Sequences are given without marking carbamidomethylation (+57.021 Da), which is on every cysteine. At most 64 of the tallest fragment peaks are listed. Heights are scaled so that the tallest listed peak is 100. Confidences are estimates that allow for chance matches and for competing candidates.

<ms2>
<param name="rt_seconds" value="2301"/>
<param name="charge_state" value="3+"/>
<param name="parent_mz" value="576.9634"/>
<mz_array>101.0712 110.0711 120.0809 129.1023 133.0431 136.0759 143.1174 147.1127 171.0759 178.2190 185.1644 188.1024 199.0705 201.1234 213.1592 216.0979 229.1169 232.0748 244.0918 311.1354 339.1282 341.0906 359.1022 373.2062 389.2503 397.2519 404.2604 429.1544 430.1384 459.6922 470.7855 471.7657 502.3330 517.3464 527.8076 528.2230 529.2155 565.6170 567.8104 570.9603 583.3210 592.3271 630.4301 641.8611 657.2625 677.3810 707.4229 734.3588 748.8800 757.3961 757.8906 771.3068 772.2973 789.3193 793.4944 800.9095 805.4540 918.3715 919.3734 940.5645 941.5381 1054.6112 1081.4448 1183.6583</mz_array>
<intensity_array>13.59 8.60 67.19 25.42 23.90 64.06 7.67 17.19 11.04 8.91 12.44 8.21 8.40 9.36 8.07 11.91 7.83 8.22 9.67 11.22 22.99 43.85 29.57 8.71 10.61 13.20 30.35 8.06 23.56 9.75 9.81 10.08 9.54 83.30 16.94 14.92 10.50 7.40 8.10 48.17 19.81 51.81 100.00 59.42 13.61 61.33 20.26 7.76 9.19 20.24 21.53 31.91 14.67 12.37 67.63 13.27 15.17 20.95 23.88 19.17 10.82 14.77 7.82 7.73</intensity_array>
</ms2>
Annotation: 147.11 (y1+); 404.26 (y3+); 517.35 (y4+); 630.43 (y5+); 793.49 (y6+); 397.25 (y6++); 940.56 (y7+); 470.79 (y7++); 1054.61 (y8+); 527.81 (y8++); 1183.66 (y9+); 592.33 (y9++); 641.86 (y10++); 677.38 (y11++); 757.40 (y12++); 800.91 (y13++); 216.10 (b2+); 789.32 (b7+); 129.10 (y1-H2O+); 583.32 (y9-H2O++); 748.88 (y12-NH3++); 199.07 (b2-NH3+); 359.10 (b3-NH3+); 429.15 (b4-H2O+); 430.14 (b4-NH3+); 528.22 (b5-H2O+); 657.26 (b6-H2O+); 771.31 (b7-H2O+); 772.30 (b7-NH3+); 918.37 (b8-H2O+); 1081.44 (b9-H2O+); 101.07 (a1+); 188.10 (a2+); 570.96 (parent-H2O+++); 201.12 (int VE-CO); 229.12 (int VE); 232.07 (int CA); 244.09 (int EN); 311.14 (int FY); 120.08 (imm. F); 133.04 (imm. C(cam)); 136.08 (imm. Y); 757.89 (y12++ isotope); 919.37 (b8-H2O+ isotope)
Candidate: QSCAVENFYILTRK
Posterior probability: 0.99
Calculated mass: 1727.8665 Da
Precursor mass error: +1.1 ppm
Intensity explained: 82%
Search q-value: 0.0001
Observed mass: 1727.868 Da
Order taken from the database: T12-R13

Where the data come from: Recorded for this sample: run type: standard; material: synthetic tryptic peptide pool. Spectra were acquired by HCD fragmentation; the instrument was Orbitrap Fusion ETD. The sample consists of synthetic peptides.